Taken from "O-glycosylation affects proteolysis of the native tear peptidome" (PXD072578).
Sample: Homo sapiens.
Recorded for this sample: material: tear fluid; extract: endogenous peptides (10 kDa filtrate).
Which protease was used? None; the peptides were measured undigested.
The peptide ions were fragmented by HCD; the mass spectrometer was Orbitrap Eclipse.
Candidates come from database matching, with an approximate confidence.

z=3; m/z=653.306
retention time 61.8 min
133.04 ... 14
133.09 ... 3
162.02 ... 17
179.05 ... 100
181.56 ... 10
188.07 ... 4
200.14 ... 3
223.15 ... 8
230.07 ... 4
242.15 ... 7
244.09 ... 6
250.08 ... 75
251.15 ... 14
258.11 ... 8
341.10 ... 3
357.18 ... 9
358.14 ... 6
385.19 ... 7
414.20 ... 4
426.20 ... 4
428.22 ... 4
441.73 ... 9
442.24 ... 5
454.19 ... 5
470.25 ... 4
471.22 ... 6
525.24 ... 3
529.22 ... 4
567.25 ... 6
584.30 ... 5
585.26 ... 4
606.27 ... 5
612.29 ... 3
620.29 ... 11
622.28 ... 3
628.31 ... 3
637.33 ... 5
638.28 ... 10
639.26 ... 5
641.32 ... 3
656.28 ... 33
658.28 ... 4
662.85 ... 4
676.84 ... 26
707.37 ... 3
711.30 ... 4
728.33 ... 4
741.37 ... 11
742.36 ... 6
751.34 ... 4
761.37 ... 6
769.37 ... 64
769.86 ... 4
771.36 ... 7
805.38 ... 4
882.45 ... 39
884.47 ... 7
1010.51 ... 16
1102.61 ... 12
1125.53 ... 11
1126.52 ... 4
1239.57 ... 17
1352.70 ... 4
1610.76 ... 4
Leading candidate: HLSC[+57.0215]SALLQDNIADAVAC[+57.0215]
Est. probability: 0.99
Runners-up: -
Molecular formula: C80H132N24O29S2; Theoretical neutral mass: 1956.9033 Da; Intensity explained: 71%; Bond coverage: 12 of 17; Taxon: Homo sapiens; Observed mass: 1956.896 Da; Stretches of unproven order: H1-L2, S3-A6, A13-D14
Matched peaks: imm. C(cam) = 133.04, y1 = 179.05, a2 = 223.15, int DN = 230.07, int LQ = 242.15, int QD = 244.09, y2 = 250.08, b2 = 251.15, int ADA = 258.11, int LQD = 357.18, int QDN = 358.14, b7++ = 385.19, b8++ = 441.73, b11++ = 620.29, b6 = 656.28, b12++ = 676.84, a7 = 741.37, b7 = 769.37, b14++ = 769.86, b15++ = 805.38, b8 = 882.45, b9 = 1010.51, b10 = 1125.53, b11 = 1239.57